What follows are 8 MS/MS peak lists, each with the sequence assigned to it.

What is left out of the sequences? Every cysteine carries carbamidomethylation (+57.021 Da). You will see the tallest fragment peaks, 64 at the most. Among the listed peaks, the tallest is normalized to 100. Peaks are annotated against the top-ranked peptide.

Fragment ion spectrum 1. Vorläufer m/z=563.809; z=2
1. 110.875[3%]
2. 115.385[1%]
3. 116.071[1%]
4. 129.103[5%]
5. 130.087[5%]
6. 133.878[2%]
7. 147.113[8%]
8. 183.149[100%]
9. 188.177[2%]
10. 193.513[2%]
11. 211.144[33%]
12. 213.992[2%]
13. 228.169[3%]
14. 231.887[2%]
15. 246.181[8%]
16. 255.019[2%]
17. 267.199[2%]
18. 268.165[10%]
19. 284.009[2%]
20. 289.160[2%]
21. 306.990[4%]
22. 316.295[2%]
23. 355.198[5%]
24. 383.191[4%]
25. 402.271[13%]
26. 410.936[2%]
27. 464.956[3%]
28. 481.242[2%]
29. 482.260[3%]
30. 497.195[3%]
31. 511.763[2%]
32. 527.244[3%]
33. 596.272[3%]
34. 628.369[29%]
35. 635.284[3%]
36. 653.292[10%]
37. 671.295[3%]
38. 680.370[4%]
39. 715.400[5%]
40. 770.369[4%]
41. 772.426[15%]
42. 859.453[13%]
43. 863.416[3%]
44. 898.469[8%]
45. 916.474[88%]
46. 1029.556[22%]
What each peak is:
mz,ion
129.10,y1-H2O+
130.09,y1-NH3+
147.11,y1+
183.15,a2+
211.14,b2+
228.17,y2-H2O+
246.18,y2+
268.17,b3+
355.20,b4+
383.19,PEGV internal
402.27,y4+
481.24,b6-H2O+
482.26,PEGVV internal
628.37,y6+
715.40,y7+
772.43,y8+
859.45,y9+
898.47,y10-H2O+
916.47,y10+
1029.56,y11+
Rank 1: PLGSGSPEGVVK
Posterior probability: 0.99
Protein: Chromobox protein homolog 7 (CBX7, O95931); Position in protein: 108-119

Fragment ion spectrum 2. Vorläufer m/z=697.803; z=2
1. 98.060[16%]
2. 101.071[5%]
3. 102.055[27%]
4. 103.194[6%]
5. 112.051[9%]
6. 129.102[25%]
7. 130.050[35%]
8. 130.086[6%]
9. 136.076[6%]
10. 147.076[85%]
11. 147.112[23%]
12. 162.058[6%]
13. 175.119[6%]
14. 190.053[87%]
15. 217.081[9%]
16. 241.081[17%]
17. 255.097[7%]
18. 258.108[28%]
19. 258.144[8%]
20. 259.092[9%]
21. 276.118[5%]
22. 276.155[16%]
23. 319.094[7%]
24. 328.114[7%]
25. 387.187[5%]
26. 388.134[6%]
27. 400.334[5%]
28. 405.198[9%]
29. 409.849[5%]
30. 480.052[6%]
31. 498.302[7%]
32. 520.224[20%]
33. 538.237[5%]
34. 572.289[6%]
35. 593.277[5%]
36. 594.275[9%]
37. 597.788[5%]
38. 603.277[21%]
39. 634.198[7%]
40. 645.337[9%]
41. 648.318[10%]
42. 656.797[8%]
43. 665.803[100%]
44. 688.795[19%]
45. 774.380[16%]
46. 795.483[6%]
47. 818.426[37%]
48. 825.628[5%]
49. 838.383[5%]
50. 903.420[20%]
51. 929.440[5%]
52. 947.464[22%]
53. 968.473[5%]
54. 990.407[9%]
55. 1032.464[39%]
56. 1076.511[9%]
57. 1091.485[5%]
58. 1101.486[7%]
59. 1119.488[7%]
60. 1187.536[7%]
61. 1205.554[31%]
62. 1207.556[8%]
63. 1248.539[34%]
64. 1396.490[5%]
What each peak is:
mz,ion
102.06,imm(E)
129.10,y1-H2O+
130.09,y1-NH3+
147.11,y1+
162.06,a1+
190.05,b1+
255.10,b2-CH4SO+
258.14,y2-H2O+
276.16,y2+
319.09,b2+
387.19,y3-H2O+
388.13,EEE internal
405.20,y3+
520.22,y4+
594.28,y10-H2O++
603.28,y10++
634.20,b5+
648.32,y5+
665.80,p-CH4SO++
688.80,p-H2O++
818.43,y7+
947.46,y8+
990.41,b8+
1076.51,y9+
1187.54,y10-H2O+
1205.55,y10+
Rank 1: [Acetyl]-M[Oxidation]EEEGLKDEEK
Posterior probability: 0.99
Protein: Serine/threonine-protein kinase 38 (STK38, Q15208); Position in protein: 52-62

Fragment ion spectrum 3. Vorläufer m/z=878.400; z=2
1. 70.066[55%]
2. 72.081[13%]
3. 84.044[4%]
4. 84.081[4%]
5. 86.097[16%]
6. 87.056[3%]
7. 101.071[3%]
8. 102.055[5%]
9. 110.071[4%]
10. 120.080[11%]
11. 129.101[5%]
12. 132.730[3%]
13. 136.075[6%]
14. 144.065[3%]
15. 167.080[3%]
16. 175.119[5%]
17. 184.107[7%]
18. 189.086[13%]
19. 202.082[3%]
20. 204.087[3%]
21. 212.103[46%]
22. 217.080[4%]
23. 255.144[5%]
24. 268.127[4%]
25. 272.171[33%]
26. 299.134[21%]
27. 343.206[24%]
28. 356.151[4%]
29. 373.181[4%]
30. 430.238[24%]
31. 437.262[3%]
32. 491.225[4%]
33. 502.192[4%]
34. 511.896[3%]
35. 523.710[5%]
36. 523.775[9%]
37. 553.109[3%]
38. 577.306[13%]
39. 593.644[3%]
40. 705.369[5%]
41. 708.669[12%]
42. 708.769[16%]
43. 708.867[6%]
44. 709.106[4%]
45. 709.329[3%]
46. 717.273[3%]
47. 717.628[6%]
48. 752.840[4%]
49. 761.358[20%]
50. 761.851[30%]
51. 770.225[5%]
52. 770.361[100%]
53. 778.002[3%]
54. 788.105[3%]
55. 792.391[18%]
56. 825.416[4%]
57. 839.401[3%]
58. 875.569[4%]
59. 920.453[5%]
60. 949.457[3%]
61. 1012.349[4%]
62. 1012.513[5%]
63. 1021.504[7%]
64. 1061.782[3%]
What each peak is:
mz,ion
70.07,imm(P)
84.04,imm(Q-NH3)
87.06,imm(N)
101.07,imm(Q)
120.08,imm(F)
136.08,imm(Y)
175.12,y1+
184.11,PN-CO internal
189.09,a2+
202.08,NS internal
212.10,PN internal
217.08,b2+
255.14,y2-NH3+
272.17,y2+
299.13,PNS internal
343.21,y3+
430.24,y4+
491.23,QSQF internal
577.31,y5+
705.37,y6+
717.27,b7-H2O+
761.36,y14-H2O++
761.85,y14-NH3++
770.36,y14++
792.39,y7+
920.45,y8+
1021.50,y9+
Rank 1: N[Deamidated]TPNSGYTQSQFSAPR
Posterior probability: 0.99
Protein: Caprin-1 (CAPRIN1, Q14444); Position in protein: 645-660

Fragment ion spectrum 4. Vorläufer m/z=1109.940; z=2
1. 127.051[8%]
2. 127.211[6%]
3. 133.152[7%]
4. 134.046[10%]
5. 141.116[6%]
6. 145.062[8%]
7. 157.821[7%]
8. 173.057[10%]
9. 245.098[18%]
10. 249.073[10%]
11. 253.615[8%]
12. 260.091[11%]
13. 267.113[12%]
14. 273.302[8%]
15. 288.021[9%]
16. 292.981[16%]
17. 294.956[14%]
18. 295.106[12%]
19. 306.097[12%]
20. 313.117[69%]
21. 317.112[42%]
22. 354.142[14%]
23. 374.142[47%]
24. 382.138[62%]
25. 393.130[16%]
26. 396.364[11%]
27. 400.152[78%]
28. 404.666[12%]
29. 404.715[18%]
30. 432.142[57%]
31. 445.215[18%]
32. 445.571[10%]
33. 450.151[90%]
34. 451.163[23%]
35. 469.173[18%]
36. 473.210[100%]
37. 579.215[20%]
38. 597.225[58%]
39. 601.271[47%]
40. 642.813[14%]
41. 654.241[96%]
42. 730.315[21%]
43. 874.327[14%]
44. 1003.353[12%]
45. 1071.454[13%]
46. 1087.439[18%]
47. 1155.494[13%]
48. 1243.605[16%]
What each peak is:
mz,ion
127.05,GS-H2O internal
134.05,y1+
145.06,GS internal
173.06,GD internal
249.07,y2+
260.09,SGD internal
306.10,y3+
313.12,b4-NH3+
317.11,GSGD internal
393.13,y4+
400.15,b5-NH3+
432.14,y5-H2O+
450.15,y5+
579.22,y6-H2O+
597.23,y6+
654.24,y7+
874.33,y9+
1071.45,b11-NH3+
Rank 1: QGSGSSQPMEVQEGYGFGSGDD
Posterior probability: 0.90
Protein: Transcription intermediary factor 1-beta (TRIM28, Q13263); Position in protein: 435-456

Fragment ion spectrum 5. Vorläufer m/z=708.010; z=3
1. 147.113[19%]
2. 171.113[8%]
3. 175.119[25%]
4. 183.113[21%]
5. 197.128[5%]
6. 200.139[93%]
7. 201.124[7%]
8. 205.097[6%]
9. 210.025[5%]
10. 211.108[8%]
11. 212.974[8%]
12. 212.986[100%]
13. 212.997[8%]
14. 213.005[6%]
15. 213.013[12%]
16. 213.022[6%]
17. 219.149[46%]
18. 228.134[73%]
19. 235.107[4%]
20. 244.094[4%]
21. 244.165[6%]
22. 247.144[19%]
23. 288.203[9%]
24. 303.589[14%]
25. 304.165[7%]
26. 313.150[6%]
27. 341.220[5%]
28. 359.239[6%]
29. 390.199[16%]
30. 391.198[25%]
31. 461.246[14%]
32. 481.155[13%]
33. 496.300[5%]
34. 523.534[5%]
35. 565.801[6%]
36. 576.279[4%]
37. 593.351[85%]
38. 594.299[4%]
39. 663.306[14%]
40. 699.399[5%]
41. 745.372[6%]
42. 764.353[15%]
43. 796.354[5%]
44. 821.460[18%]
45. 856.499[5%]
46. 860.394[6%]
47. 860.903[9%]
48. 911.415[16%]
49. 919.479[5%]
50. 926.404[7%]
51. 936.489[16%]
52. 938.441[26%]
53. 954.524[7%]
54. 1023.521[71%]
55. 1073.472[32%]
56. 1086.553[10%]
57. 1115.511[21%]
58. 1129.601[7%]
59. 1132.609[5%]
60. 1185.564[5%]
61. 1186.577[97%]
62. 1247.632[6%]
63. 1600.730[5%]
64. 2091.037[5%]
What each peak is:
mz,ion
175.12,y1+
288.20,y2+
359.24,y3+
481.16,YSDD internal
496.30,y4+
593.35,y5+
821.46,y7+
936.49,y8+
1023.52,y9+
1186.58,y10+
Rank 1: AMDVYKN[Deamidated]LYSDDIPHALR
Posterior probability: 0.90
Other candidates: AMDVYKNLYSDDIPHALR picked at isotope +1 [0.10]
Protein: Eukaryotic translation initiation factor 3 subunit E (EIF3E, P60228); Position in protein: 54-71

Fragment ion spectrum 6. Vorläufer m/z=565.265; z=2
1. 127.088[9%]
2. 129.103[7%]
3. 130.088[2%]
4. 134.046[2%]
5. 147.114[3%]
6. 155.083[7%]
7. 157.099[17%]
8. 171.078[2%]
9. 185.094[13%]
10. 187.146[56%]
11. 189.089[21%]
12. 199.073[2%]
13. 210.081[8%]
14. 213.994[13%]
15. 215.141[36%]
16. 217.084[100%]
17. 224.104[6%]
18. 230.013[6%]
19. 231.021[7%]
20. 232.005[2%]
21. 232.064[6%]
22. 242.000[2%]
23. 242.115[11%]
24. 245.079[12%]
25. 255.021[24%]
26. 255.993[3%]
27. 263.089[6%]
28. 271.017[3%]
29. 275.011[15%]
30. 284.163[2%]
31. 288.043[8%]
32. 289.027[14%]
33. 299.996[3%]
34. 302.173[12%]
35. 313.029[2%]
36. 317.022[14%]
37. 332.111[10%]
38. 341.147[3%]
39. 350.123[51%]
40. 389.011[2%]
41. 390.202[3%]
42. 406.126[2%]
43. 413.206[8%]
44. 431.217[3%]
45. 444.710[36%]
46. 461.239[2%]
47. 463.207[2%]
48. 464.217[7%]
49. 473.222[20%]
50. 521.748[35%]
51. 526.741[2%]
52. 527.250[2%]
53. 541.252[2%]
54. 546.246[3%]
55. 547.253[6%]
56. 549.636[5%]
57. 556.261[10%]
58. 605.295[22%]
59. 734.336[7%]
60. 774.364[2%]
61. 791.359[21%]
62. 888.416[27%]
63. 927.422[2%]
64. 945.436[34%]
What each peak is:
mz,ion
129.10,y1-H2O+
130.09,y1-NH3+
147.11,y1+
157.10,a2+
185.09,b2+
224.10,b3-H2O+
242.12,b3+
341.15,GPGE internal
390.20,y4+
444.71,y10++
461.24,y5+
464.22,y11-H2O++
473.22,y11++
521.75,y12++
556.26,p-H2O++
605.30,y7+
734.34,y8+
791.36,y9+
888.42,y10+
927.42,y11-H2O+
945.44,y11+
Rank 1: SPGPGEGSAGGEK
Posterior probability: 0.99
Protein: Transcription intermediary factor 1-beta (TRIM28, Q13263); Position in protein: 19-31

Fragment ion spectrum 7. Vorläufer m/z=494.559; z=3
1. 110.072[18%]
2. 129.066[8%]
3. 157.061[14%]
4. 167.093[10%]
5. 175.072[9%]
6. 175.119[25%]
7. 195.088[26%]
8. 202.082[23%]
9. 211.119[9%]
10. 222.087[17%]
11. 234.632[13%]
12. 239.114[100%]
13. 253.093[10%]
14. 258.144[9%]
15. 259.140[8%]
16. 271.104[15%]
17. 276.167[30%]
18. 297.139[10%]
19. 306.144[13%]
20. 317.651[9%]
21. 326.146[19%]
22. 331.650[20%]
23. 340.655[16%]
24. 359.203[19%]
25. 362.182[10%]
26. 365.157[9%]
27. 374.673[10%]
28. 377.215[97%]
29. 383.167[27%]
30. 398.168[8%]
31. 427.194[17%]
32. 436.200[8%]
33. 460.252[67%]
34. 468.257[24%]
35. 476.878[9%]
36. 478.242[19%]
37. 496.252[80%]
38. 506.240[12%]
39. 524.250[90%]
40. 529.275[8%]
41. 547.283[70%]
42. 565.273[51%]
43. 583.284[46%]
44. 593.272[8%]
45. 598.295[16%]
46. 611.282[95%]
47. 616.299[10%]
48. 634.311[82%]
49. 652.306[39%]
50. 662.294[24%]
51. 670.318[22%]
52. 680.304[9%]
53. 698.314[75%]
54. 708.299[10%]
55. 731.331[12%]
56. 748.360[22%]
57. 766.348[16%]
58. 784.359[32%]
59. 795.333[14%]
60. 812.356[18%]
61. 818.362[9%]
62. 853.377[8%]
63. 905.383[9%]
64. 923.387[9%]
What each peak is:
mz,ion
110.07,imm(H)
157.06,SS-H2O internal
175.07,SS internal
175.12,y1+
202.08,SN internal
211.12,a2+
239.11,b2+
258.14,SGL internal
259.14,y2-NH3+
276.17,y2+
297.14,y5-H2O++
306.14,y5++
326.15,b3+
340.66,y6-H2O++
359.20,y3-H2O+
365.16,b4-H2O+
377.22,y3+
383.17,b4+
398.17,y7-NH3++
427.19,b9-H2O++
436.20,b9++
460.25,y4-CH4SO+
468.26,a5+
478.24,b5-H2O+
496.25,b5+
506.24,y4-H2O+
524.25,y4+
547.28,y5-CH4SO+
565.27,b6-H2O+
583.28,b6+
593.27,y5-H2O+
611.28,y5+
652.31,b7-H2O+
670.32,b7+
680.30,y6-H2O+
698.31,y6+
748.36,y7-CH4SO+
766.35,b8-H2O+
784.36,b8+
795.33,y7-NH3+
812.36,y7+
853.38,b9-H2O+
Rank 1: THSGLSSNSSM[Oxidation]TTR
Posterior probability: 0.99
Protein: Sorting nexin-20 (SNX20, Q7Z614); Position in protein: 45-58

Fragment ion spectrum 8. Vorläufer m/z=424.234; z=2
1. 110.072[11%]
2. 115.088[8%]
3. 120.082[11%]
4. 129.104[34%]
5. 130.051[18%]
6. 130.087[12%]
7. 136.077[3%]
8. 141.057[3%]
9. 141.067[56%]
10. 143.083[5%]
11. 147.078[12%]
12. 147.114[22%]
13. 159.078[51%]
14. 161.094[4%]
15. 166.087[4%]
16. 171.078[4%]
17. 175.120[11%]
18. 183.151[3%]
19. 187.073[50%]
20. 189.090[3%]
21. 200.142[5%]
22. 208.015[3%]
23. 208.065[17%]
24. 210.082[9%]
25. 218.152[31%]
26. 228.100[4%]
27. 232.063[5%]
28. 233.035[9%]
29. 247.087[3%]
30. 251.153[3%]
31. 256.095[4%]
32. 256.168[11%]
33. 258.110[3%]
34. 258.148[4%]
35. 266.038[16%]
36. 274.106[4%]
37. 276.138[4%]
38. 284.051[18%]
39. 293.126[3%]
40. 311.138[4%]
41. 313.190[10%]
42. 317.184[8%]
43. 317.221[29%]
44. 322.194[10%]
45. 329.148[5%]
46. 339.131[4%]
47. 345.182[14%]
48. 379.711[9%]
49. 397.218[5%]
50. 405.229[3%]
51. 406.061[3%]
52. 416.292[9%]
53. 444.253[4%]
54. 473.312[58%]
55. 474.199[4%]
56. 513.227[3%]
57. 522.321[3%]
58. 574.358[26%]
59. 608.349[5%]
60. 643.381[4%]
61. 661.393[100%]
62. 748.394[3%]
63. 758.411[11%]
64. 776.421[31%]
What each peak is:
mz,ion
129.10,y1-H2O+
130.09,y1-NH3+
147.11,y1+
159.08,a2+
161.09,ST-CO internal
171.08,ST-H2O internal
187.07,b2+
189.09,ST internal
200.14,y2-H2O+
218.15,y2+
256.10,b3-H2O+
256.17,GVV internal
258.15,TGV internal
274.11,b3+
317.22,y3+
322.19,y7-H2O++
345.18,STGV internal
379.71,y8-H2O++
416.29,y4+
473.31,y5+
574.36,y6+
643.38,y7-H2O+
661.39,y7+
758.41,y8-H2O+
776.42,y8+
Rank 1: ADSTGVVAK
Posterior probability: 0.99
Protein: Transcription intermediary factor 1-beta (TRIM28, Q13263); Position in protein: 687-695

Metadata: The origin of the sample is Homo sapiens. The technique used to fragment the peptides was HCD.